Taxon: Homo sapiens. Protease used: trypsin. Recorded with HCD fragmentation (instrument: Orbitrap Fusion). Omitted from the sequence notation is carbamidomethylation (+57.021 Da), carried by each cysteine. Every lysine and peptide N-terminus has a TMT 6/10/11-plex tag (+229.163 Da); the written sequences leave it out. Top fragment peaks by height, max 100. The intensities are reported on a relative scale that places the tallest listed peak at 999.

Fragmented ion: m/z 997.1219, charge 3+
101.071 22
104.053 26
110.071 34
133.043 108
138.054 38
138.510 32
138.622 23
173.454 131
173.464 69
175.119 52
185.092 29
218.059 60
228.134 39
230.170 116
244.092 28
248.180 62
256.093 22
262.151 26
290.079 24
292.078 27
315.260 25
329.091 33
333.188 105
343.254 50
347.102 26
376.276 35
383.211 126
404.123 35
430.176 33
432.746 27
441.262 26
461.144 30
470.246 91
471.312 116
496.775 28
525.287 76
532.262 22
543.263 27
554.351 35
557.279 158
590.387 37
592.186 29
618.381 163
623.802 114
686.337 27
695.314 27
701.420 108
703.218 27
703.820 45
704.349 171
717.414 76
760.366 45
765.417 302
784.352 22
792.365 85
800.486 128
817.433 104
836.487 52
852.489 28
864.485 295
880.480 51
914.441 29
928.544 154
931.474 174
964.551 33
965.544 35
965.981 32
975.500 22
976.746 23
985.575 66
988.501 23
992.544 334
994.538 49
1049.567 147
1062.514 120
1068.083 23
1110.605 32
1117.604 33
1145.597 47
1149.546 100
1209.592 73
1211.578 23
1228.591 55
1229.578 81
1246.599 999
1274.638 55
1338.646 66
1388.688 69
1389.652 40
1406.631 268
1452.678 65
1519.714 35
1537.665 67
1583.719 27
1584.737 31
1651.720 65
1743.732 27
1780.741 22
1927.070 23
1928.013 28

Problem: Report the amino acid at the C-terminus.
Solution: R, arginine.

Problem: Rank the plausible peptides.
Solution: LQFM(+15.99)VQGCENMCPSMNLFSHGTR (confident, 99%)

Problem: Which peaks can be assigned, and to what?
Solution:
y1	175.12
y3	333.19
y4	470.25
y5	557.28
y6	704.35
y7	817.43
y8	931.47
y9	1062.51
y10	1149.55
y11	1246.60
y11^2	623.80
y12	1406.63
y12^2	703.82
y13	1537.67
y14	1651.72
y15	1780.74
b1	343.25
b2	471.31
b3	618.38
b4	765.42
b5	864.49
b6	992.54
b7	1049.57
b8	1209.59
b9	1338.65
b10	1452.68
b11	1583.72
y6-H2O	686.34
y8-NH3	914.44
y11-H2O	1228.59
y11-NH3	1229.58
b4-CH4SO	701.42
b5-CH4SO	800.49
b6-CH4SO	928.54
b8-CH4SO	1145.60
b9-CH4SO	1274.64
b10-CH4SO	1388.69
b11-CH4SO	1519.71
a1	315.26
a3	590.39
a5	836.49
a6	964.55
PS internal	185.09
GC internal	218.06
VQ internal	228.13
EN internal	244.09
CE internal	290.08
MC internal	292.08
GCE-H2O internal	329.09
GCE internal	347.10
CEN internal	404.12
PSMN internal	430.18
GCEN internal	461.14
Q immonium	101.07
M immonium	104.05
H immonium	110.07
C(cam) immonium	133.04
whole tag	230.17

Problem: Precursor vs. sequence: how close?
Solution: The expected m/z is 997.1198, making the error +2.1 ppm.

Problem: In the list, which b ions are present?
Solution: b1, b2, b3, b4, b5, b6, b7, b8, b9, b10 and b11.